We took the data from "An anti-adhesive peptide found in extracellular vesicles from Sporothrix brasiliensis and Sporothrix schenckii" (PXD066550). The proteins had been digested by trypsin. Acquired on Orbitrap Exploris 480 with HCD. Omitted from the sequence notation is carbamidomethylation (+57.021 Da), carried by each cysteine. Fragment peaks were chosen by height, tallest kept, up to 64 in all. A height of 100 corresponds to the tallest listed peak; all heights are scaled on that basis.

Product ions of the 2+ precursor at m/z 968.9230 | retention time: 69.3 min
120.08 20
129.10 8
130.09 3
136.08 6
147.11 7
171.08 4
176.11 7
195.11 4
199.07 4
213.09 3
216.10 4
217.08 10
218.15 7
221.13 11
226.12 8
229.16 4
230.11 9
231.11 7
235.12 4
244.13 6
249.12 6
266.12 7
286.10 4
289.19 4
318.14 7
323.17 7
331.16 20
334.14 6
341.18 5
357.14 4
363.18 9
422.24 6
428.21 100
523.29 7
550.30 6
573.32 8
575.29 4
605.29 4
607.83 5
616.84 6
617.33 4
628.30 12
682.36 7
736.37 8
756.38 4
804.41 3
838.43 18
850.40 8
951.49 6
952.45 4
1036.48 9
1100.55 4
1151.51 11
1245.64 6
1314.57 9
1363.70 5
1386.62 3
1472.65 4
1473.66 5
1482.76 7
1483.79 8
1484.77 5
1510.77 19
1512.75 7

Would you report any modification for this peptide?
No, none to report.

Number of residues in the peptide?
Residue count: 17.

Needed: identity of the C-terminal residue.
Lysine (K)

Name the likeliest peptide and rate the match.
FTSESAYDWNGENFAAK
How sure: 99%
Close rivals: none

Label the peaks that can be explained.
147.11	y1
218.15	y2
289.19	y3
550.30	y5
736.37	y7
850.40	y8
1036.48	y9
1151.51	y10
1314.57	y11
1472.65	y13
249.12	b2
129.10	y1-H2O
130.09	y1-NH3
231.11	b2-H2O
318.14	b3-H2O
221.13	a2
120.08	immonium F
136.08	immonium Y
1473.66	y13 iso1

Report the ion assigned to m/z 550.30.
m/z 550.30 is assigned as y5, that is, the last 5 residues (NFAAK), charge 1+.